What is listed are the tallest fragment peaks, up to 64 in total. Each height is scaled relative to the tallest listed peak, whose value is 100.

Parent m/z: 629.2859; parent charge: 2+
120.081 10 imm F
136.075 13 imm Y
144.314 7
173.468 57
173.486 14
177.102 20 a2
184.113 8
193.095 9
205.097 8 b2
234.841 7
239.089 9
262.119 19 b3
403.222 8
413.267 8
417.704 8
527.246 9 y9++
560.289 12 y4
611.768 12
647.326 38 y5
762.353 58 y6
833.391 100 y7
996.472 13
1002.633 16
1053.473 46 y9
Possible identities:
1. GFGYAN[Deamidated]STFHR: 0.99
Modifications: deamidation on N6 | Calculated monoisotopic mass: 1256.5574 Da | Bonds covered: 6 of 10 | From protein: Peptidyl-prolyl cis-trans isomerase (ppi1, B6JYP9) | Observed mass: 1256.557 Da | Residues the ladder does not order: G1-F2, T8-R11

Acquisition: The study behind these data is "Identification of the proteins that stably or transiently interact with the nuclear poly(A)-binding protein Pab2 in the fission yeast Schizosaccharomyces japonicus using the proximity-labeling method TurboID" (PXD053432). Organism: Schizosaccharomyces japonicus. Recorded for this sample: material: vegetative cells; genotype: Pab2-TurboID fusion; treatment: bait: Pab2-TurboID proximity labeling; extract: streptavidin enrichment of biotinylated proteins. Cleavage enzyme: trypsin. Mass spectrometer Orbitrap Fusion, fragmentation HCD.